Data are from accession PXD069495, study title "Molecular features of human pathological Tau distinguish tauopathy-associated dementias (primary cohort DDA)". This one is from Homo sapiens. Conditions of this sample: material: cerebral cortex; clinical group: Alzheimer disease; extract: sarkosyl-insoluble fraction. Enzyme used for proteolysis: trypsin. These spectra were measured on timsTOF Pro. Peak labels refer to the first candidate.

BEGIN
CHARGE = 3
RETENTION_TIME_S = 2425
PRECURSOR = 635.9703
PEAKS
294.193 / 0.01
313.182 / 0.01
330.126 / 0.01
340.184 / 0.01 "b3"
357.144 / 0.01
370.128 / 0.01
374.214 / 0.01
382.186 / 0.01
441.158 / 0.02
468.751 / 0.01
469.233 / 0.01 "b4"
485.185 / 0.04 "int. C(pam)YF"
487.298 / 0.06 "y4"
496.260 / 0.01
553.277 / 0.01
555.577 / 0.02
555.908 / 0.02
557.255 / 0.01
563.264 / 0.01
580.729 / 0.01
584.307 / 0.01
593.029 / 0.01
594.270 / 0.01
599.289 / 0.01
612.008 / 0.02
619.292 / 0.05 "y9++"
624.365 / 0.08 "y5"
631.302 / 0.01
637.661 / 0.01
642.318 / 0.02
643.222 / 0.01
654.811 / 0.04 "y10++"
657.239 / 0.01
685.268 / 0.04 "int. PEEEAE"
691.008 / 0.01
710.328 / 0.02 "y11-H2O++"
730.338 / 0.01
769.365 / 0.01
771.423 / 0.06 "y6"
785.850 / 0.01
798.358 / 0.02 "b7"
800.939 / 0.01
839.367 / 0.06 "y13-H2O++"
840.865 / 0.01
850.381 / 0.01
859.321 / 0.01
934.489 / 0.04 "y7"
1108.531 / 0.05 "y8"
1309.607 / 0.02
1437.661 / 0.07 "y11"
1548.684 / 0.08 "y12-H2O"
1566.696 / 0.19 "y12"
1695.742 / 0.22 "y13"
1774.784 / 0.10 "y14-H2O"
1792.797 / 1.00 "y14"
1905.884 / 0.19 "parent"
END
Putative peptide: LPEEEAEC(pam)YFHSRPK, 99%
Mods: propionamide on C8
Calculated monoisotopic mass: 1904.8727 Da
Matched intensity: 85%
Protein match: Pyridoxine-5'-phosphate oxidase (PNPO, Q9NVS9)
Organism: Homo sapiens
Neutral mass: 1904.889 Da
Order taken from the database: S12-K15